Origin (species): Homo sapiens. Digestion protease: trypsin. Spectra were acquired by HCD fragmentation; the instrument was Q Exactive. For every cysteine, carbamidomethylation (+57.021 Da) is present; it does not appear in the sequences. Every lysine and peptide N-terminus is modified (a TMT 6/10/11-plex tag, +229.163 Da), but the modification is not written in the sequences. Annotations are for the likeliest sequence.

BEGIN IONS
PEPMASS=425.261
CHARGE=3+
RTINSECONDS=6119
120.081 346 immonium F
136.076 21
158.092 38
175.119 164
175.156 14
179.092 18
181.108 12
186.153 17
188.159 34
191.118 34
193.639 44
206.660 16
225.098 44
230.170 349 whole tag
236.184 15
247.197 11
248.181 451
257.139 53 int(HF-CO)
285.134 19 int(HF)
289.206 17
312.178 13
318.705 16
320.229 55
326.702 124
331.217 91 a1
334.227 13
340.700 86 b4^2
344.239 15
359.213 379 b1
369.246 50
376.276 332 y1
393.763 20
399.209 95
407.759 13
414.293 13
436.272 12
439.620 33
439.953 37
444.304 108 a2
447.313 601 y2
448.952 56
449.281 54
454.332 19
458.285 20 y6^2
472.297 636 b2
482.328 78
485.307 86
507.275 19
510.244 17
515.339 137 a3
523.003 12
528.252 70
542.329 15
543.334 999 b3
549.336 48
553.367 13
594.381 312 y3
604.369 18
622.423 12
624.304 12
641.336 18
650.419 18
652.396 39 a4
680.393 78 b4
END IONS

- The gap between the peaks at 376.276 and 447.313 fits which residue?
  The residue mass of alanine (A) is 71.037, which matches the gap of 71.037.

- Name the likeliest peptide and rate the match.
  ELAHFAK - 0.98